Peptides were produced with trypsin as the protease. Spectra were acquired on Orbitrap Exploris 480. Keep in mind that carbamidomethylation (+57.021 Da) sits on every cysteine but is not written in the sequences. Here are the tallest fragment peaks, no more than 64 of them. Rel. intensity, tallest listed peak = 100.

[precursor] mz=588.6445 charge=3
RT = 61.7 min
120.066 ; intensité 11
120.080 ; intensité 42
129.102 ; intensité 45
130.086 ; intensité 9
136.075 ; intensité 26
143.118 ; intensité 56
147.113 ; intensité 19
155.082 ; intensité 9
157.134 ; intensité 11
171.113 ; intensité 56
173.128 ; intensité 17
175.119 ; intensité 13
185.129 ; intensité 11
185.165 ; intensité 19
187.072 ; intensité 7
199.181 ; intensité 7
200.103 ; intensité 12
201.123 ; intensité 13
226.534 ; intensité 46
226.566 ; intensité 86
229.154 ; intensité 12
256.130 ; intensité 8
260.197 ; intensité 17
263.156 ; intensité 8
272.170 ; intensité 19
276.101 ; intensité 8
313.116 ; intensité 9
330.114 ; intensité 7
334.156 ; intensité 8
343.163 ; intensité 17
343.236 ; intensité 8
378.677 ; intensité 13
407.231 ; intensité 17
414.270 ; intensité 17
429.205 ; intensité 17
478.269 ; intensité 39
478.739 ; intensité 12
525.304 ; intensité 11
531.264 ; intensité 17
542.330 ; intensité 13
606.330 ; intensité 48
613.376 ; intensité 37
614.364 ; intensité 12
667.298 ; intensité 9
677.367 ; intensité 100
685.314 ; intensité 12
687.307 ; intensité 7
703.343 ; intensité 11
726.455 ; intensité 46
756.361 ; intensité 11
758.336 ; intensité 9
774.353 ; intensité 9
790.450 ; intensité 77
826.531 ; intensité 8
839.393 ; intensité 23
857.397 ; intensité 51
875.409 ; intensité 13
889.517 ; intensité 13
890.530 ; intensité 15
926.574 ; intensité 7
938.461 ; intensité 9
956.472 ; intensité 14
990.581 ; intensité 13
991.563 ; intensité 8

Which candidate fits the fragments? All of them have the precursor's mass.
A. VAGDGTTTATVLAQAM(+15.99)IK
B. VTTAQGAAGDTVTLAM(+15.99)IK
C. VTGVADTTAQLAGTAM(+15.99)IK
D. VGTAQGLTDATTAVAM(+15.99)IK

A
Ion matches (b and y): 12 for A, 5 for B, 5 for C and 4 for D.

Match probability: 99%
Explained peaks: 129.102 y1-H2O; 130.086 y1-NH3; 143.118 a2; 147.113 y1; 157.134 internal LA-CO; 171.113 b2; 173.128 internal TV-CO; 185.129 internal LA; 200.103 internal AQ; 201.123 internal TV; 260.197 y2; 343.163 b4; 343.236 y3-CH4SO; 407.231 y3; 414.270 y4-CH4SO; 478.269 y4; 542.330 y5-CH4SO; 606.330 y5; 677.367 y6; 685.314 b8-H2O; 726.455 y7-CH4SO; 756.361 b9-H2O; 774.353 b9; 790.450 y7; 857.397 b10-H2O; 875.409 b10; 889.517 y8; 956.472 b11-H2O